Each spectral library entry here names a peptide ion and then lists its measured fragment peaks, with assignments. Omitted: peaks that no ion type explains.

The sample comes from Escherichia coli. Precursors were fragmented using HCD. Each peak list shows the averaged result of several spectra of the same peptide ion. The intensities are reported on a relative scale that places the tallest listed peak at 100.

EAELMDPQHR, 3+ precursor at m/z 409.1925
102.056(26) a1+
104.053(45) immonium M
110.072(20) immonium H
173.092(17) a2+
175.119(53) y1+
183.077(29) b2-H2O+
269.149(69) y4++
312.178(21) y2+
326.662(16) y5++
440.237(15) y3+
520.262(26) y4-NH3+
537.290(100) y4+
652.316(18) y5+
How sure: 99%

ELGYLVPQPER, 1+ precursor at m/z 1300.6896
112.087(11) immonium R-NH3
136.076(7) immonium Y
175.119(76) y1+
227.103(8) internal PE
401.214(24) y3+
435.225(5) a4+
452.217(10) internal PQPE
463.221(10) b4+
558.293(5) b5-H2O+
576.303(16) b5+
609.298(72) y5-NH3+
626.325(40) y5+
647.380(5) a6+
675.373(16) b6+
708.370(7) y6-NH3+
725.397(7) y6+
900.481(3) b8+
1171.650(30) y10+
1282.678(100) precursor-H2O+
How sure: 99%

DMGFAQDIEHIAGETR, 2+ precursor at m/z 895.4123
120.080(42) immonium F
219.078(45) a2+
247.073(57) b2+
276.164(65) y2+
304.093(98) b3+
423.163(21) a4+
451.163(23) b4+
462.230(32) y4+
533.263(100) y5+
646.347(62) y6+
772.379(26) y14++
772.877(44) y14++ M+1
783.406(85) y7+
912.448(95) y8+
1025.533(54) y9+
1140.555(82) y10+
1268.608(54) y11+
1339.649(66) y12+
How sure: 99%

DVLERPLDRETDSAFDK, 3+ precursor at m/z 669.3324
147.113(59) y1+
187.108(48) a2+
215.103(18) b2+
244.129(76) y2-H2O+
262.140(48) y2+
534.751(21) y9++
567.279(18) y5+
630.990(19) y16+++
663.662(16) precursor-NH3+++
720.361(58) b12++
763.876(22) b13++
799.395(47) b14++
872.930(49) b15++
930.444(100) b16++
938.492(31) b8+
How sure: 99%